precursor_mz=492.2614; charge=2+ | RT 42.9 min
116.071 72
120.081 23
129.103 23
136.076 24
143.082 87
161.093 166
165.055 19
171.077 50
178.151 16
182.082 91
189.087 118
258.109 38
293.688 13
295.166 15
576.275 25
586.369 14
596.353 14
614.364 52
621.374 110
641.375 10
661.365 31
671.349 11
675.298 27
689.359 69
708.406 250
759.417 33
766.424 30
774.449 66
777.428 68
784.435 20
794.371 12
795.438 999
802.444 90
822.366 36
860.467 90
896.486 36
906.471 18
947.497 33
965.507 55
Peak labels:
y1	182.082
y2	295.166
y5	621.374
y6	708.406
y7	795.438
y8	896.486
b2	189.087
b6	576.275
b7	689.359
b8	802.444
y7-H2O	777.428
b2-H2O	171.077
b3-H2O	258.109
b7-H2O	671.349
b8-H2O	784.435
a2	161.093
a7	661.365
a8	774.449
imm(Y)	136.076
Possible identities: {"STSSGRLLY": 0.99}
Modified residues: none; Monoisotopic mass: 982.5084 Da; Error: -0.1 ppm; Share of listed intensity explained: 77%; From protein: Insulin receptor substrate 1 (IRS1, P35568); Species: Homo sapiens; Measured neutral mass: 982.508 Da; Order not fixed by the main ion series: G5-R6

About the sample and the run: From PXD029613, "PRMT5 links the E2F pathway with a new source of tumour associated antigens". The sample material stems from Homo sapiens. Sample details: strain: HCT116; material: colon cancer cells. Protease treatment was omitted before the peptides were measured. Measured on Orbitrap Fusion Lumos.